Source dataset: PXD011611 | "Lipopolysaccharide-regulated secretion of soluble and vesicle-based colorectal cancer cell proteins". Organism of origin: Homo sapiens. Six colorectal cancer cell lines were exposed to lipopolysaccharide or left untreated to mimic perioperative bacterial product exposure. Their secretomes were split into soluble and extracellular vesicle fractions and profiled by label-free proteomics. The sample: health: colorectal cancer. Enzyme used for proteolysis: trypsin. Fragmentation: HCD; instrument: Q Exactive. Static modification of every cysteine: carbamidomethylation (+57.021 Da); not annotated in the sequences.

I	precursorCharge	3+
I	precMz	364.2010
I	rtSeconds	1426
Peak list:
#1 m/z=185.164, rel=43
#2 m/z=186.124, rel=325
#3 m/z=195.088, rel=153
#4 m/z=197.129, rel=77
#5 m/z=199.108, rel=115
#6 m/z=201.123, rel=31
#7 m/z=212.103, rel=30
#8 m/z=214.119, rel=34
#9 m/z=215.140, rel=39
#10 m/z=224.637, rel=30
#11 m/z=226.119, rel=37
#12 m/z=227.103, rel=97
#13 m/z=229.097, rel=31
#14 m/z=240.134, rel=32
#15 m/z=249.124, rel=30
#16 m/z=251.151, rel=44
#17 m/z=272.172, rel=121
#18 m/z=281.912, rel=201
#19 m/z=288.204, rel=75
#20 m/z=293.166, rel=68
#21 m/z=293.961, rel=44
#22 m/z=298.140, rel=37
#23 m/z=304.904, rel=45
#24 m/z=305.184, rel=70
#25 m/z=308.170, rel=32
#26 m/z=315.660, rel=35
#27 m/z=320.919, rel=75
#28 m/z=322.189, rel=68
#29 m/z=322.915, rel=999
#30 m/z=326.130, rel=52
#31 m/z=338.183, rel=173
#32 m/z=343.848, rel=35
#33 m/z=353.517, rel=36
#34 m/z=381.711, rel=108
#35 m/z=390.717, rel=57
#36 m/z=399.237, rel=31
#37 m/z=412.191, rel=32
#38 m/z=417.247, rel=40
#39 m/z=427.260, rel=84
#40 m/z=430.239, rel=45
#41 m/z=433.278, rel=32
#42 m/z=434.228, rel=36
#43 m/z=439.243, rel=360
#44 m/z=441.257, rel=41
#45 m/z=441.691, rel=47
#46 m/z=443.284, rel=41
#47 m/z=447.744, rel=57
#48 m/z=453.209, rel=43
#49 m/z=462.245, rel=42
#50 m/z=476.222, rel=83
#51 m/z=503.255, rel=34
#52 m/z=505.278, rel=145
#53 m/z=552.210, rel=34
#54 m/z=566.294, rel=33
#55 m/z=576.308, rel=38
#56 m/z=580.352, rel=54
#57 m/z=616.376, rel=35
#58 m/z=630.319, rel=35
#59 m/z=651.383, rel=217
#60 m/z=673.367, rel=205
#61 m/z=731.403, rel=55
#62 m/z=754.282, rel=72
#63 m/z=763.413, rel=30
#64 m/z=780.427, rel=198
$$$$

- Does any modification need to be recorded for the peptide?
  The answer is no.

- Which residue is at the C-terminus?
  It is lysine (K).

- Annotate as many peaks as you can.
  - y3, 305.18
- y4, 433.28
- y5, 580.35
- y6, 651.38
- y7, 780.43
- y7(2+), 390.72
- y8(2+), 439.24
- y8(3+), 293.17
- b2, 214.12
- y7-H2O(2+), 381.71
- y8-H2O(2+), 430.24
- a2, 186.12
- int(PEA), 298.14

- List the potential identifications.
  - NVPEAFKGTK	99%